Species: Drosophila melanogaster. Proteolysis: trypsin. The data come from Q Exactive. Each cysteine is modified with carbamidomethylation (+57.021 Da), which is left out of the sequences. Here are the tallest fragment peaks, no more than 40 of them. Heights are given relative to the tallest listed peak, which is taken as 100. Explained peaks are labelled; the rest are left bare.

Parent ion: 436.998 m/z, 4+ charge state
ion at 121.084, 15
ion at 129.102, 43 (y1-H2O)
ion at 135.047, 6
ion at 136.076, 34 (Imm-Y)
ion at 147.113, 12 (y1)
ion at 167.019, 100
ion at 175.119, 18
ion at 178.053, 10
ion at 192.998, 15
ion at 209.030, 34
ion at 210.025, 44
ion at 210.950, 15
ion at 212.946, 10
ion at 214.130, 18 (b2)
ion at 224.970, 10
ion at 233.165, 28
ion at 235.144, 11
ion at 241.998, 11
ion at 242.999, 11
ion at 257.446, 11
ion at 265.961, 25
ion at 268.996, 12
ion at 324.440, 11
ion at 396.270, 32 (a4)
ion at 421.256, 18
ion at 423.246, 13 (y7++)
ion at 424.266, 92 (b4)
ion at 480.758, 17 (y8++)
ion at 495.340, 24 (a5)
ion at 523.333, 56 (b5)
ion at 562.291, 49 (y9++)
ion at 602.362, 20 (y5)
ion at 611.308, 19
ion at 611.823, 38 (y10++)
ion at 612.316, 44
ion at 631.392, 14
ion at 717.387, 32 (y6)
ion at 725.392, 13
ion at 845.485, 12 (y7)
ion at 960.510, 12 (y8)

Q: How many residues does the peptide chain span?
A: It contains 15 residues.

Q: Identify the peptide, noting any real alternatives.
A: {"RGPLVVYDKDEGLRK": "very strong, 99%"}